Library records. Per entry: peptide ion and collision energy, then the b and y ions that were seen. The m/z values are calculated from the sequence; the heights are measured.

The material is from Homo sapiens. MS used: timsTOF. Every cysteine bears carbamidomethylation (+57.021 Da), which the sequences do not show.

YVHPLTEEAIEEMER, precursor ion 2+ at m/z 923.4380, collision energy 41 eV
400.198|100 <b3>
497.251|58 <b4>
564.245|80 <y4>
610.335|41 <b5>
693.287|55 <y5>
711.382|69 <b6>
806.371|57 <y6>
1006.451|38 <y8>
1236.541|43 <y10>
1446.678|88 <y12>

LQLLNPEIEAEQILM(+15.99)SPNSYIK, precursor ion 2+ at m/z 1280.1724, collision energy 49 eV
468.318|67 <b4>
721.388|70 <y6>
808.420|46 <y7>
808.456|38 <b7>
955.455|49 <y8>
1250.663|100 <b11>
1309.682|37 <y11>

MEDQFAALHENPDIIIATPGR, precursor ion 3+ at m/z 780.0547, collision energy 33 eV
261.090|20 <b2>
307.685|43 <y6 2+>
329.193|10 <y3>
364.227|46 <y7 2+>
376.117|38 <b3>
420.769|25 <y8 2+>
430.241|47 <y4>
501.278|64 <y5>
504.176|39 <b4>
522.234|34 <b9 2+>
526.809|27 <y10 2+>
583.830|29 <y11 2+>
586.756|22 <b10 2+>
614.362|100 <y6>
643.777|28 <b11 2+>
648.351|31 <y12 2+>
651.244|13 <b5>
692.304|8 <b12 2+>
716.881|31 <y13 2+>
722.281|32 <b6>
727.446|47 <y7>
749.817|31 <b13 2+>
773.423|42 <y14 2+>
793.319|16 <b7>
806.359|58 <b14 2+>
808.941|67 <y15 2+>
840.530|22 <y8>
844.460|48 <y16 2+>
862.901|31 <b15 2+>
906.403|10 <b8>
917.994|45 <y17 2+>
919.443|32 <b16 2+>
954.962|27 <b17 2+>
955.557|20 <y9>
982.023|38 <y18 2+>
1005.485|9 <b18 2+>
1039.537|62 <y19 2+>
1043.462|12 <b9>
1052.610|11 <y10>
1104.058|24 <y20 2+>
1166.653|34 <y11>
1172.504|10 <b10>
1286.547|29 <b11>
1295.695|17 <y12>
1498.627|18 <b13>
1611.711|14 <b14>

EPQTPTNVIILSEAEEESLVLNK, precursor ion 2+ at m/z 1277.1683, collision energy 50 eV
456.209|100 <b4>
473.308|57 <y4>
673.424|97 <y6>
867.421|89 <b8>
980.505|31 <b9>
1131.589|58 <y10>
1347.664|52 <y12>
1460.748|29 <y13>
1573.832|34 <y14>